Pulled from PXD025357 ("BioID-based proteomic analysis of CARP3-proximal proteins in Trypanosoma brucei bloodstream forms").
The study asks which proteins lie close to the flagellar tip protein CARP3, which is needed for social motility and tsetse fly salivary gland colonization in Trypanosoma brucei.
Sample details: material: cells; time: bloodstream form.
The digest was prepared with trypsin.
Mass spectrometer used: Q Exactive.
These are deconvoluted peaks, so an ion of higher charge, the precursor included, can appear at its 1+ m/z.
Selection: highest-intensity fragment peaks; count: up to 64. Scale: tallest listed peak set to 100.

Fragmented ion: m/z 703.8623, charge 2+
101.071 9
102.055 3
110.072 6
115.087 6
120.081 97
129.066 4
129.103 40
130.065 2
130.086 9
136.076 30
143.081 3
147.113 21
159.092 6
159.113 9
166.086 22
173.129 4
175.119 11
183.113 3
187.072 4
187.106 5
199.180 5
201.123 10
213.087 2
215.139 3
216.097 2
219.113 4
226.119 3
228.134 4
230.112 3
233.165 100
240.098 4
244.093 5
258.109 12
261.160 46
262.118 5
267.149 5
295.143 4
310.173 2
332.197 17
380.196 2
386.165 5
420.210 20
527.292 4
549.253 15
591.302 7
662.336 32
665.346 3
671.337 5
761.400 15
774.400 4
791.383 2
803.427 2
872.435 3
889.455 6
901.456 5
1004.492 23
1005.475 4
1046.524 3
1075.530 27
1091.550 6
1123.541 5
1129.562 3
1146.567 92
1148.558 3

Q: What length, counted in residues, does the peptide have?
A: 13 residues in total.

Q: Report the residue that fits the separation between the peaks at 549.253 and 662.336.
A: The peaks are 113.083 apart, matching leucine or isoleucine (L/I) with residue mass 113.084.

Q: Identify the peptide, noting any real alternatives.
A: FIAADQVLEGSEK
Conf.: very strong, 99%

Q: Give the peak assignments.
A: 147.113 = y1; 420.210 = y4; 549.253 = y5; 662.336 = y6; 761.400 = y7; 889.455 = y8; 1004.492 = y9; 1075.530 = y10; 1146.567 = y11; 261.160 = b2; 332.197 = b3; 129.103 = y1-H2O; 130.086 = y1-NH3; 872.435 = y8-NH3; 233.165 = a2; 115.087 = internal AA-CO; 143.081 = internal AA; 187.072 = internal AD; 216.097 = internal DQ-CO; 228.134 = internal QV; 244.093 = internal DQ; 258.109 = internal AAD; 386.165 = internal AADQ; 101.071 = imm Q; 102.055 = imm E; 120.081 = imm F

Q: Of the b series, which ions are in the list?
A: b2 and b3.